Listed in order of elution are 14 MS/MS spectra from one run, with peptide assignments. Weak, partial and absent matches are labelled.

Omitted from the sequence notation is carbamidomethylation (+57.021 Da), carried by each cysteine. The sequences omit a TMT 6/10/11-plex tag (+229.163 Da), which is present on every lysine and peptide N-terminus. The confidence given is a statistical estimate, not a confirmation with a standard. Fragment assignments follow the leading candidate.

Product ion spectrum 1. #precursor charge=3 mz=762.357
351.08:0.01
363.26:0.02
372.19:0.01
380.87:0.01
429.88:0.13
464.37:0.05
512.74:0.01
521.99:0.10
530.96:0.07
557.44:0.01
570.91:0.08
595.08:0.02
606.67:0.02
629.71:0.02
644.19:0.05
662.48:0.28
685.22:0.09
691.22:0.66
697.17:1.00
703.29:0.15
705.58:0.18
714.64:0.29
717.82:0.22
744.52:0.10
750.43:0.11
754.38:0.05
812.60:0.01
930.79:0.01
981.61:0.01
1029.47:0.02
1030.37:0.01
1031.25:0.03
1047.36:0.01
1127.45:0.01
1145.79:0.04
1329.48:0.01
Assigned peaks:
y3 +STR: 363.26
y6 +PTT: 662.48
y11: 1145.79
y13++ +S(ph)D: 714.64
b3++ +KRD: 429.88
b5++ +S(ph)D: 570.91
y13-H2O++: 705.58
b5-H3PO4++: 521.99
b8-H3PO4++: 629.71
Proposed peptide: KRDS(ph)DAGSST(ph)PTTSTR
Match probability: 55%
Competing matches: KRDS(ph)DAGSS(ph)TPTTSTR (15%); KRDSDAGS(ph)ST(ph)PTTSTR (10%); KRDS(ph)DAGS(ph)STPTTSTR (5%); something else (15%)
These differ only in where the modification sits.
Taxon: Homo sapiens

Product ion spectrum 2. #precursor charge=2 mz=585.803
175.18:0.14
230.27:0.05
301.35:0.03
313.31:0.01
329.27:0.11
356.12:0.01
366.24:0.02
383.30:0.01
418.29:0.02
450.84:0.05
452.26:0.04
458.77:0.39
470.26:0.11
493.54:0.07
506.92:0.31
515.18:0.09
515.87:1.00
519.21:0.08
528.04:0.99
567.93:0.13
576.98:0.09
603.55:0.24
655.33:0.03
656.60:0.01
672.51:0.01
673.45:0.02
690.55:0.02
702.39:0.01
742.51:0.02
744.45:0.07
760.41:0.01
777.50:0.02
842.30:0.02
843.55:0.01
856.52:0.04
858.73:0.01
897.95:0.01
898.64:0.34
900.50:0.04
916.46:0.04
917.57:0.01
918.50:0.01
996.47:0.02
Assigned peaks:
y1 +R: 175.18
y3 +SR: 418.29
y6 +WAS(ph): 842.30
b1 +V: 329.27
b2 +W: 515.18
b6: 996.47
y6-H3PO4: 744.45
b4-H3PO4: 655.33
b5-H3PO4: 742.51
b6-H3PO4: 898.64
a1: 301.35
p-H2O++: 576.98
Proposed peptide: VWAS(ph)SRR
Match probability: 55%
Competing matches: VWASS(ph)RR (40%)
These differ only in where the modification sits.
Taxon: Homo sapiens

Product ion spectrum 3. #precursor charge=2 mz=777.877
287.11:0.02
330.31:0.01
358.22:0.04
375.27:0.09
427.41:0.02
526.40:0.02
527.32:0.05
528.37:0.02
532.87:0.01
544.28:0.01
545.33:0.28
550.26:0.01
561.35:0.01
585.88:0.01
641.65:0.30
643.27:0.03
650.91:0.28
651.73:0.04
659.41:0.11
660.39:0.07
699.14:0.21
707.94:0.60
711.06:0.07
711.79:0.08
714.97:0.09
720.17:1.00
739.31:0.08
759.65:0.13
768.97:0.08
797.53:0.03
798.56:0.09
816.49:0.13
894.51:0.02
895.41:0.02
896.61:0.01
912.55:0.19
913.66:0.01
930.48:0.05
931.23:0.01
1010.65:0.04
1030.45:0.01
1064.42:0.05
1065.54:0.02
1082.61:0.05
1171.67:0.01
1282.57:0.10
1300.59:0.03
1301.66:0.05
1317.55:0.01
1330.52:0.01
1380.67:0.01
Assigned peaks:
y4: 545.33
y6 +RD: 816.49
b2 +GA: 358.22
b5 +S(ph)VD: 739.31
b7 +RD: 1010.65
b10 +LQE: 1380.67
y4-H2O: 527.32
y5-NH3: 643.27
y6-H2O: 798.56
b3-H3PO4: 427.41
b4-H3PO4: 526.40
b6-H3PO4: 797.53
b7-H3PO4: 912.55
b10-H3PO4: 1282.57
b10-H3PO4++ or b5-H3PO4: 641.65
p-H2O++: 768.97
b7-H3PO4 iso1: 913.66
Proposed peptide: GAS(ph)VDRDLQER
Match probability: 99%
Competing matches: -
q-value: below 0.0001
Taxon: Homo sapiens

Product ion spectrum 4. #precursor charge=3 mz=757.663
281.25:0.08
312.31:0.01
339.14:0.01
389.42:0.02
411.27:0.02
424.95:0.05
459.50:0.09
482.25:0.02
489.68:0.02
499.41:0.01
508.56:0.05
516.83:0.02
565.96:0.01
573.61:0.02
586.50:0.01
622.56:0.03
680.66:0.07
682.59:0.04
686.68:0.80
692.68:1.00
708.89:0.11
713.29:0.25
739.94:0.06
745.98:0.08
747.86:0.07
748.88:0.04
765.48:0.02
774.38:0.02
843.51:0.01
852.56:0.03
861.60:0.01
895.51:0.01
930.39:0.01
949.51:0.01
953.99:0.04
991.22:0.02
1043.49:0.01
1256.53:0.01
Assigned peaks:
y4++: 281.25
y6++ +TD: 389.42
y7++ +A: 424.95
y8++ +S(ph): 508.56
y10++ +ID: 622.56
b6: 774.38
b10: 1256.53
b12++ +S(ph)A: 747.86
y8-H3PO4++: 459.50
y9-H3PO4++: 516.83
y10-H3PO4++: 573.61
b8-H3PO4: 930.39
b9-H3PO4: 1043.49
Proposed peptide: TASPSTSS(ph)IDS(ph)ATDTRER
Match probability: 55%
Competing matches: TASPSTS(ph)SIDS(ph)ATDTRER (15%); something else (30%)
These differ only in where the modification sits.

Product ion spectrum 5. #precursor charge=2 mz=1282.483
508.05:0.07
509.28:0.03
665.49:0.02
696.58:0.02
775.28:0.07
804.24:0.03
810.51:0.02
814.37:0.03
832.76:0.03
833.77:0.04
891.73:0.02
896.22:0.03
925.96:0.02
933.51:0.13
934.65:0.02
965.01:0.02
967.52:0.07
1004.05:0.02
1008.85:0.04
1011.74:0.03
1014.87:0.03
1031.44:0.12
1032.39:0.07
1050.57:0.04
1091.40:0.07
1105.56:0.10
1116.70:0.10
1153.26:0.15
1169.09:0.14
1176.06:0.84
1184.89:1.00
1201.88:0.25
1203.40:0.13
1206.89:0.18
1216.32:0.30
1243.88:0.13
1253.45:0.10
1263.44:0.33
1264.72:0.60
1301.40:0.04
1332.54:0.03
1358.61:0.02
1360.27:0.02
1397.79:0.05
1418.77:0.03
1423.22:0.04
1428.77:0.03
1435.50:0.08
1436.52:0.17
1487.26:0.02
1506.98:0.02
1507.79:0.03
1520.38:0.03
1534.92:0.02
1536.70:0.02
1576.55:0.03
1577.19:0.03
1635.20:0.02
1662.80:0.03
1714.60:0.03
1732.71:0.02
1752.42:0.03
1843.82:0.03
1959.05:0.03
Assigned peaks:
y4: 508.05
y11: 1301.40
b7: 933.51
b10 +SQD: 1263.44
b12 +GD: 1435.50
y11-H3PO4: 1203.40
b6-H2O: 814.37
b7 iso1: 934.65
Proposed peptide: EVGSTETSQDGDAS(ph)SS(ph)EGEM(ox)R
Match probability: 40%
Competing matches: EVGSTETSQDGDASS(ph)S(ph)EGEM(ox)R (40%); something else (20%)
These differ only in where the modification sits.
Taxon: Homo sapiens

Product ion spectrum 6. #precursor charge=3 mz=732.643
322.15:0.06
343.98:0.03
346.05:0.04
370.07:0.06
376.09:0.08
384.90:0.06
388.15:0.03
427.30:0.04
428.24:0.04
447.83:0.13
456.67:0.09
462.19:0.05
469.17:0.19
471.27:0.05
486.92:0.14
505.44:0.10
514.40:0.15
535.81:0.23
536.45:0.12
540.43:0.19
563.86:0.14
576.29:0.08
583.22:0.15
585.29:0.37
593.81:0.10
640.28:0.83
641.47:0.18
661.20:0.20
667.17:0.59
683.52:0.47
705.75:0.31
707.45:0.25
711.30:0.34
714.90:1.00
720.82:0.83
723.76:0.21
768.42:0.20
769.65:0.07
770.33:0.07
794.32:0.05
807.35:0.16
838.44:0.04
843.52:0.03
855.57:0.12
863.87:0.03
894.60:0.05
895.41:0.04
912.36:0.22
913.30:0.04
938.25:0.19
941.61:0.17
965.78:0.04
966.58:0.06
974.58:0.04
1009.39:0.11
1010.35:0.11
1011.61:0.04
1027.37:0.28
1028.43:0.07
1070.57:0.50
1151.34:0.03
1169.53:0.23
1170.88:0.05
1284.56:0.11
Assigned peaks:
y2 +M(ox)R: 322.15
y3 +M(ox): 469.17
y4 +N: 583.22
y5 +G: 640.28
y6 +Q: 768.42
y6++: 384.90
y7++ +S: 428.24
y8 +G: 912.36
y8++: 456.67
y9 +D: 1027.37
y9++: 514.40
y10++ +V: 563.86
b8: 1070.57
b9 +V: 1169.53
b9++: 585.29
b10 +D: 1284.56
b12++ +GS: 714.90
b14++ +QG: 807.35
b16++ +NM(ox): 938.25
b17++ +M(ox): 1011.61
y9-H2O: 1009.39
y9-H2O++: 505.44
b3-H3PO4: 427.30
b4-H3PO4: 540.43
b6-H2O: 794.32
b7-H3PO4: 843.52
b9-H3PO4++: 536.45
b9-H2O++: 576.29
b10-H3PO4++: 593.81
b12-H2O++: 705.75
b15-H2O++: 855.57
y5 iso1: 641.47
y8 iso1: 913.30
y9 iso1: 1028.43
Proposed peptide: AGS(ph)ISSEEVDGSQGNM(ox)M(ox)R
Match probability: 85%
Competing matches: AGSIS(ph)SEEVDGSQGNM(ox)M(ox)R (10%)
These differ only in where the modification sits.
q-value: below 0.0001
Taxon: Homo sapiens

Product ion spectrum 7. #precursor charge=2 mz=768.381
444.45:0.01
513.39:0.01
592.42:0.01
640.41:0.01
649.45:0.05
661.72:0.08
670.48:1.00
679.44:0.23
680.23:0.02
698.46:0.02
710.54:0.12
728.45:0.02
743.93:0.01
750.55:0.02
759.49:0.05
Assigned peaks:
b3-H3PO4: 513.39
p-H2O++: 759.49
Proposed peptide: TLS(ph)LRNSIS(ph)R
Match probability: 20%
Competing matches: TLS(ph)LRNS(ph)ISR (20%); TLSLRNS(ph)IS(ph)R (5%); something else (55%)
These differ only in where the modification sits.

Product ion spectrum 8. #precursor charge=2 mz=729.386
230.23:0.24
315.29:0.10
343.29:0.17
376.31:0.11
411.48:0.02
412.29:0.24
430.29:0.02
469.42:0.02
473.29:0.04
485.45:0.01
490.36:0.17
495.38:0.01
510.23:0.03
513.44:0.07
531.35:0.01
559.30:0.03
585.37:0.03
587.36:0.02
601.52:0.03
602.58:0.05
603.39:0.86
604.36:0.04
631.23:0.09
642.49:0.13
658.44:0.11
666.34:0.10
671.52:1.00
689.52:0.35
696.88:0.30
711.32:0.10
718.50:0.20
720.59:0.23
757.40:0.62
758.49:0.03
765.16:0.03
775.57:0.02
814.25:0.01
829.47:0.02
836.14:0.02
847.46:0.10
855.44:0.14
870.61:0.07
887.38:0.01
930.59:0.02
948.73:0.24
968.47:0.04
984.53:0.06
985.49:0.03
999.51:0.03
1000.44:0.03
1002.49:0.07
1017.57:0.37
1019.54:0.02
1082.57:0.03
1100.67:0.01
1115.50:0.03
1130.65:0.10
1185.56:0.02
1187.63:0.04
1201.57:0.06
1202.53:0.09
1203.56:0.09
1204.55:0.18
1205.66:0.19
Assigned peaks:
y1 +K: 376.31
y2 +N: 490.36
y3 +I: 603.39
y4 +D: 718.50
y5 +E: 847.46
y6 +T: 948.73
y7 +S(ph): 1115.50
b1 +I: 343.29
b2 +S(ph): 510.23
b5 +TED: 855.44
b6 +I: 968.47
b7 +N: 1082.57
y2-NH3: 473.29
y3-H2O: 585.37
y5-H2O: 829.47
y6-H2O: 930.59
y7-H3PO4: 1017.57
b2-H3PO4: 412.29
b3-H3PO4: 513.44
b4-H3PO4: 642.49
b5-H3PO4: 757.40
b6-H3PO4: 870.61
b7-H3PO4: 984.53
a1: 315.29
p-H2O++: 720.59
y3 iso1: 604.36
b5-H3PO4 iso1: 758.49
b7-H3PO4 iso1: 985.49
Proposed peptide: IS(ph)TEDINK
Match probability: 90%
Competing matches: IST(ph)EDINK (10%)
These differ only in where the modification sits.
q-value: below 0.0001
Taxon: Homo sapiens

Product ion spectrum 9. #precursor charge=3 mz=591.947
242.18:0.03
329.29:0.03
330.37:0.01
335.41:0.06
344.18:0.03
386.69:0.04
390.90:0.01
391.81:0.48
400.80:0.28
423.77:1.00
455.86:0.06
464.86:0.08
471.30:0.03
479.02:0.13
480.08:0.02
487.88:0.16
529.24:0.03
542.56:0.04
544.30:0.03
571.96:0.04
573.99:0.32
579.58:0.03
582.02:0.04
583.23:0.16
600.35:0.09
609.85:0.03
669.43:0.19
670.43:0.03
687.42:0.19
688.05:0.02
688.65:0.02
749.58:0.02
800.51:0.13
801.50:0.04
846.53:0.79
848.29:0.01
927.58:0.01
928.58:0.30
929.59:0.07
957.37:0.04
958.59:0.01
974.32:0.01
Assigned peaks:
y6: 846.53
y6++: 423.77
y7 +Q: 974.32
y7++: 487.88
y8++ +L: 544.30
b3 +GLA: 471.30
b4 +E: 600.35
b5 +S: 687.42
b6++ +L: 400.80
b7 +Q: 928.58
b7++: 464.86
y7-NH3: 957.37
b5-H2O: 669.43
b6-H2O++: 391.81
b7-H2O++: 455.86
y7-H2O++ or y7-NH3++: 479.02
b6 or b12++: 800.51
b5-H2O iso1: 670.43
b7 iso1: 929.59
Proposed peptide: GLAESLQPDY(ph)SER
Match probability: 95%
Competing matches: -
Taxon: Homo sapiens

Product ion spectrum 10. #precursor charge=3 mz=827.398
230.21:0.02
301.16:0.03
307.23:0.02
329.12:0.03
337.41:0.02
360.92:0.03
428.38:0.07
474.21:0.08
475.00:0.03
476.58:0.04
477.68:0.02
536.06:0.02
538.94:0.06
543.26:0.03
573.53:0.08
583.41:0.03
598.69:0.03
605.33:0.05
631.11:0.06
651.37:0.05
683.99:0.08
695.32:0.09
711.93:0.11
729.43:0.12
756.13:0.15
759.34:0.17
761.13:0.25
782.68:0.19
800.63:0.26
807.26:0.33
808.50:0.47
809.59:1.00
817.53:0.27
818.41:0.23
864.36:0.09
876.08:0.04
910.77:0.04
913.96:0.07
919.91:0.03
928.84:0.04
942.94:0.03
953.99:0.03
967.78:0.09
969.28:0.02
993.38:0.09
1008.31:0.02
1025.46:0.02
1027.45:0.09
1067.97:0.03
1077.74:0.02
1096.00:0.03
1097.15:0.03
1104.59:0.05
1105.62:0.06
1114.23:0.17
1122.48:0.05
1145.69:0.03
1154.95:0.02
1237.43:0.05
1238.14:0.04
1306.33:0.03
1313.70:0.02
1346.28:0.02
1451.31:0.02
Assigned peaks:
y6++: 474.21
y7++ +E: 538.94
y11++: 808.50
b1 +V: 329.12
b5: 864.36
b6 +E: 993.38
b7 +E: 1122.48
b8 +D: 1237.43
y8-H3PO4: 1145.69
y8-H3PO4++: 573.53
y9-H3PO4++: 631.11
y10-H3PO4++: 695.32
y13-H2O++: 913.96
y14-H3PO4++: 953.99
y15-H3PO4++: 1027.45
a1: 301.16
Proposed peptide: VFCVEEEDS(ph)ESSLQKR
Match probability: 80%
Competing matches: VFCVEEEDSESS(ph)LQKR (10%); VFCVEEEDSES(ph)SLQKR (10%)
These differ only in where the modification sits.
Taxon: Homo sapiens

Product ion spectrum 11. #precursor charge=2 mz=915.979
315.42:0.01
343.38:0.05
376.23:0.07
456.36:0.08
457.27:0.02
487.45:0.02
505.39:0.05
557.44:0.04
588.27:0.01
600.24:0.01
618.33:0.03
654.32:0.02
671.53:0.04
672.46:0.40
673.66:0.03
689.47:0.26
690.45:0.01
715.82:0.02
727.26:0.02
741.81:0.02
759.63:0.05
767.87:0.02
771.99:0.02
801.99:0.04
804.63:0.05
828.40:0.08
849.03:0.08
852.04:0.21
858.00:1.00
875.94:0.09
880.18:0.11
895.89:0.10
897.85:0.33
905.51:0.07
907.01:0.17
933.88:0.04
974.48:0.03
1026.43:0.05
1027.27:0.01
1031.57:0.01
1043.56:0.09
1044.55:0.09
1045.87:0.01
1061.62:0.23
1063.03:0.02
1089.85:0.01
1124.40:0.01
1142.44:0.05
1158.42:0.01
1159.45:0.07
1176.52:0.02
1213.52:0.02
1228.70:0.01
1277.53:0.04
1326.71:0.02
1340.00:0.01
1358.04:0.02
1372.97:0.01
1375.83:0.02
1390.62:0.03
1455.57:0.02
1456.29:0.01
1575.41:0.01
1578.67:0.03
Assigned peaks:
y1 +K: 376.23
y2 +E: 505.39
y3 +L: 618.33
y4 +A: 689.47
y5 +D: 804.63
y6 +T: 905.51
y8 +SS(ph): 1159.45
b1 +L: 343.38
b2 +L: 456.36
b3 +T: 557.44
b4 +D: 672.46
b5 +S: 759.63
b9: 1213.52
b10 +L: 1326.71
b11 +E: 1455.57
y4-H2O: 671.53
y7-H3PO4: 974.48
y8-H3PO4: 1061.62
y9-H3PO4: 1176.52
y10-H3PO4: 1277.53
y11-H3PO4: 1390.62
b4-H2O: 654.32
b6-H3PO4: 828.40
b10-H3PO4: 1228.70
p-H2O++: 907.01
b2 iso1: 457.27
y4 iso1: 690.45
Proposed peptide: LLTDSS(ph)TDALEK
Match probability: 85%
Competing matches: LLTDS(ph)STDALEK (10%)
These differ only in where the modification sits.
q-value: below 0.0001
Taxon: Homo sapiens

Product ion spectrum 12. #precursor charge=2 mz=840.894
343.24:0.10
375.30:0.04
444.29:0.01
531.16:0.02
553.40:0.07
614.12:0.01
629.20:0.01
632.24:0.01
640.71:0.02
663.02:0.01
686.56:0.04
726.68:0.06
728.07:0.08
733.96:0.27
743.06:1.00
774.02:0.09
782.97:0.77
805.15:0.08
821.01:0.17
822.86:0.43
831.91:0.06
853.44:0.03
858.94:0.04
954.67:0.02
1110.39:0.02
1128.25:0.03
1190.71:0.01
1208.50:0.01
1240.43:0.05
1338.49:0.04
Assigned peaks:
y3 +SRI: 375.30
y5 +SS(ph): 629.20
y10: 1128.25
y12 +PI: 1338.49
b1 +L: 343.24
b3 +PI: 553.40
y4-H3PO4: 444.29
y5-H3PO4: 531.16
y6-H3PO4: 632.24
y10-H2O: 1110.39
y12-H3PO4: 1240.43
b7-H3PO4: 853.44
b8-H3PO4: 954.67
b10-H3PO4: 1208.50
b12-H3PO4++: 726.68
p-H2O++: 831.91
Proposed peptide: LPISS(ph)GSTSS(ph)SRI
Match probability: 40%
Competing matches: LPISS(ph)GSTS(ph)SSRI (15%); LPISSGS(ph)TSS(ph)SRI (10%); LPIS(ph)SGSTSS(ph)SRI (10%); something else (25%)
These differ only in where the modification sits.

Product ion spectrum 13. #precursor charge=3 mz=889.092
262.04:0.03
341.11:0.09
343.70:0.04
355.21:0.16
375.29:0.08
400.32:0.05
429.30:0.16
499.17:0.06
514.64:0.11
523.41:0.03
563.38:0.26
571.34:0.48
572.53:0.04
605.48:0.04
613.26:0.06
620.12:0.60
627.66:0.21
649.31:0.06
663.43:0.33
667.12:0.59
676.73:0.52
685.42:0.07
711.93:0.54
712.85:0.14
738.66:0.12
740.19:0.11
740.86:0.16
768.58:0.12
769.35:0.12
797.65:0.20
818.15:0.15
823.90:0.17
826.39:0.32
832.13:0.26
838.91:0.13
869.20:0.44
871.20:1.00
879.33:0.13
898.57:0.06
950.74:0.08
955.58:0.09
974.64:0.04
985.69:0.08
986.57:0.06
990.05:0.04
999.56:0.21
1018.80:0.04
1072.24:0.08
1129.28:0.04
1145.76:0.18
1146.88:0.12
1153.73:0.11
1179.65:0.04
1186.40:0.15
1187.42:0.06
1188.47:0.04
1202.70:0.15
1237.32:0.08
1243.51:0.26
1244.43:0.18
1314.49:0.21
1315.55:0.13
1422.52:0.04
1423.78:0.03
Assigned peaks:
y2 +SR: 262.04
y3 +L: 375.29
y5 +PV: 571.34
y10: 1129.28
y11 +G: 1186.40
y12 +G: 1243.51
y13 +A: 1314.49
b8++: 563.38
b9++ +L: 620.12
b10++ +I: 676.73
b11++ +A: 711.93
b12++ +G: 740.86
b13++ +G: 769.35
b14++ +G: 797.65
b21++: 1202.70
y12-H2O++: 613.26
y16-H2O++: 826.39
b5-H3PO4++: 343.70
b6-H2O: 879.33
b6-H3PO4++: 400.32
b7-H3PO4: 898.57
b10-H3PO4++: 627.66
b17-H3PO4++: 955.58
b21-H3PO4++: 1153.73
y5 iso1: 572.53
y11 iso1: 1187.42
y12 iso1: 1244.43
y13 iso1: 1315.55
Proposed peptide: S(ph)RSGSIVELIAGGGSS(ph)CSPVLSR
Match probability: 30%
Competing matches: SRS(ph)GSIVELIAGGGSS(ph)CSPVLSR (20%); SRSGS(ph)IVELIAGGGSS(ph)CSPVLSR (15%); S(ph)RSGSIVELIAGGGS(ph)SCSPVLSR (10%); something else (25%)
These differ only in where the modification sits.

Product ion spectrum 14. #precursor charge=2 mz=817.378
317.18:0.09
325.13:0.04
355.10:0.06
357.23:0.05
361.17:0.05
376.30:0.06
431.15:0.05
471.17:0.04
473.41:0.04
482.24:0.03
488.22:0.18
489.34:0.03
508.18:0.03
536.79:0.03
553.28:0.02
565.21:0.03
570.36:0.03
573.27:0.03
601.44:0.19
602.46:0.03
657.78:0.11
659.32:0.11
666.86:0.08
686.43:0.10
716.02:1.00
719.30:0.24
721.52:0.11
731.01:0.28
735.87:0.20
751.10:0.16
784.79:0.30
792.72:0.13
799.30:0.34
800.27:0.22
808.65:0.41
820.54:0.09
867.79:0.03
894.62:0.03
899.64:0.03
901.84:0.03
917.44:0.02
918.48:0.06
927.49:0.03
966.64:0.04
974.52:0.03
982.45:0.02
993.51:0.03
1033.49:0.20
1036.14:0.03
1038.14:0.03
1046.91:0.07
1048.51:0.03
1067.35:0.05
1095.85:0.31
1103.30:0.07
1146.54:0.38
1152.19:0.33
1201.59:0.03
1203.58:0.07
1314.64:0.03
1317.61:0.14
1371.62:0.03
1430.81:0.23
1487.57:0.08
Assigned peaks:
y3 +LGQ: 317.18
y4 +N: 431.15
y5 +G: 488.22
y6 +L: 601.44
y7 +D: 716.02
y9 +S(ph)V: 982.45
b1 +M: 361.17
b2 +F: 508.18
b3 +G: 565.21
b6 +SS(ph)V: 918.48
b7 +D: 1033.49
b8 +L: 1146.54
b9 +G: 1203.58
b10 +N: 1317.61
b11 +L: 1430.81
b12 +G: 1487.57
y5-NH3: 471.17
b5-H3PO4: 721.52
b6-H3PO4: 820.54
b8-H3PO4: 1048.51
p-H2O++: 808.65
y5 iso1: 489.34
y6 iso1: 602.46
Proposed peptide: MFGSS(ph)VDLGNLGQ
Match probability: 55%
Competing matches: MFGS(ph)SVDLGNLGQ (45%)
These differ only in where the modification sits.
Taxon: Homo sapiens

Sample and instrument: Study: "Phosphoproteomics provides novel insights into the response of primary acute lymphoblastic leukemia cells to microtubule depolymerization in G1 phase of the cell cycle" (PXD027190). Source organism: Homo sapiens. The study asks which protein expression and phosphorylation changes follow microtubule depolymerization by vincristine in G1-phase primary acute lymphoblastic leukemia cells. Elutriated G1 cells were treated with vehicle or vincristine for 12 h, with or without palbociclib pretreatment to block death induction, in biological triplicate and measured by TMT-multiplexed phosphoproteomics and total proteomics. The sample: strain: ALL-5 primary acute lymphoblastic leukemia cells; material: cells (G1 phase, elutriated); health: acute lymphoblastic leukemia; medium: Iscove's Modified Dulbecco's Medium with supplements; extract: phosphopeptide enriched (TiO2 and Fe-NTA). enzyme=trypsin. The instrument used was Orbitrap Fusion Lumos. Expect fragment mass errors of up to 0.5 m/z.